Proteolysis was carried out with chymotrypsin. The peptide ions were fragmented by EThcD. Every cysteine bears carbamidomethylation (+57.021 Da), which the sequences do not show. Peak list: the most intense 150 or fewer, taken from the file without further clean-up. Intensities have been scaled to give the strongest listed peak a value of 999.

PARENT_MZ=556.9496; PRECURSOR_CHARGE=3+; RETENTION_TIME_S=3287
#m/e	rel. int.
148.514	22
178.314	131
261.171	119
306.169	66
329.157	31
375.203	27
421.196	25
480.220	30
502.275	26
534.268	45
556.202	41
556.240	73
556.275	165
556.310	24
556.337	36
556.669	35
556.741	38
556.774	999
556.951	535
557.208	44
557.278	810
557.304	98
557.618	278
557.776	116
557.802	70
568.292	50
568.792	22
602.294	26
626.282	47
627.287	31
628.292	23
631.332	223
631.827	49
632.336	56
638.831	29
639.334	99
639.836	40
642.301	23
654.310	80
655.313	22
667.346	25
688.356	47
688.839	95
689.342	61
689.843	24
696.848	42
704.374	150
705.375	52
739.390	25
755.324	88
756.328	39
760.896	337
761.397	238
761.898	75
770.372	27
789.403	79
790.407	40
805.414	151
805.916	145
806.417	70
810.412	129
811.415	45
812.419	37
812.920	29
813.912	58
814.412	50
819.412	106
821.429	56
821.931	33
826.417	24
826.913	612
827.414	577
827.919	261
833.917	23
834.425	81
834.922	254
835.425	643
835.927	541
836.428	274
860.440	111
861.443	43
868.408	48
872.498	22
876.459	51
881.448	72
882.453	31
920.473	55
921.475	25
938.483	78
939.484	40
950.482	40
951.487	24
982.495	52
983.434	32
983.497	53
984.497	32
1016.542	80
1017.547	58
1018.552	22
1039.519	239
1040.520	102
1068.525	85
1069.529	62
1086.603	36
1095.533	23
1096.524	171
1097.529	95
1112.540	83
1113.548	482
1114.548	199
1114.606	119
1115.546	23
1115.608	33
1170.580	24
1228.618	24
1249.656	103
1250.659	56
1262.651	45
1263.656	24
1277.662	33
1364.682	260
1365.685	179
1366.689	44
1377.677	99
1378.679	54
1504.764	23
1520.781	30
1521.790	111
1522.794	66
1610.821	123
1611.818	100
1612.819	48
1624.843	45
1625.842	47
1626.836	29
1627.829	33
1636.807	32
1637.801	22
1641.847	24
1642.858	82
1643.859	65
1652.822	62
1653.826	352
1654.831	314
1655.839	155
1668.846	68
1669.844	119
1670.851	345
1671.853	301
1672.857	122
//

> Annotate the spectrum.
- y(4), 534.268
- y(6) +GI, 704.374
- y(7) +T, 805.414
- y(8) +A, 876.459
- y(12), 1277.662
- y(12)++, 639.334
- y(13)++ +D, 696.848
- z(2) +RF, 306.169
- z(3) +D, 421.196
- z(5) +IP, 631.332
- z(6) +G, 688.356
- z(7) +T, 789.403
- z(8) +A, 860.440
- z(9) +R, 1016.542
- z(13)++, 688.839
- z(14)++ +Y, 770.372
- b(11)++, 568.292
- c(6), 654.310
- c(8) +RA, 881.448
- c(9) +T, 982.495
- c(10) +G, 1039.519
- c(12) +IP, 1249.656
- c(13) +D, 1364.682
- c(14) +R, 1520.781
- c(14)++, 760.896
- z(7)+H, 790.407
- z(8)+H, 861.443
- z(9)+H, 1017.547
- z(12)+H, 1262.651
- z(13)+H, 1377.677
- prec+++, 556.951
- prec++, 834.922
- prec, 1668.846
- b(11)++ isotope, 568.792
- z(5) isotope, 632.336
- y(12)++ isotope, 639.836
- c(6) isotope, 655.313
- z(13)++ isotope, 689.342
- z(13)++ 2nd isotope, 689.843
- y(6) isotope, 705.375
- c(14)++ isotope, 761.397
- c(14)++ 2nd isotope, 761.898
- y(7) isotope, 806.417
- c(8) isotope, 882.453
- c(9) isotope, 983.497
- c(9) 2nd isotope, 984.497
- z(9)+H isotope, 1018.552
- c(10) isotope, 1040.520
- c(12) isotope, 1250.659
- z(12)+H isotope, 1263.656
- c(13) isotope, 1365.685
- c(13) 2nd isotope, 1366.689
- z(13)+H isotope, 1378.679
- prec isotope, 1669.844

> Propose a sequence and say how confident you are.
IYDASSRATGIPDRF [99%]